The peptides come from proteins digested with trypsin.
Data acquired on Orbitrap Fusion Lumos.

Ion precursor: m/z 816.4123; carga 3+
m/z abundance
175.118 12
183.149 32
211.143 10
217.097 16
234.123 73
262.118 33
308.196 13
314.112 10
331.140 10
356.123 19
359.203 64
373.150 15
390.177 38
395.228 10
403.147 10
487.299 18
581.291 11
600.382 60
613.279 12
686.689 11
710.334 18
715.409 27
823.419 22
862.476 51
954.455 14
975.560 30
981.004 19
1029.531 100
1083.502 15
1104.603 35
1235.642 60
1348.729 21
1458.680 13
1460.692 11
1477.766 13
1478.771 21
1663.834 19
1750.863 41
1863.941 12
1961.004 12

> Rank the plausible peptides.
1) NFQPPISGEEIMEIFDLKPSR: 99%

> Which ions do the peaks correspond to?
* 1029.531 = y18^2+
* 234.123 = a2
* 359.203 = y3
* 600.382 = y5
* 1235.642 = y10
* 862.476 = y7
* 1750.863 = y15
* 390.177 = b3
* 1104.603 = y9
* 262.118 = b2
* 183.149 = int PI-CO
* 975.560 = y8
* 715.409 = y6
* 1348.729 = y11
* 1478.771 = y12 M+1
* 981.004 = y17^2+
* 1663.834 = y14
* 487.299 = y4
* 373.150 = b3-NH3
* 1477.766 = y12
* 308.196 = int PPI
* 613.279 = int PISGEE
* 1863.941 = y16
* 1961.004 = y17
* 175.118 = y1
* 686.689 = y18^3+
* 581.291 = int PPISGE
* 403.147 = int SGEE
* 395.228 = int PPIS
* 211.143 = int PI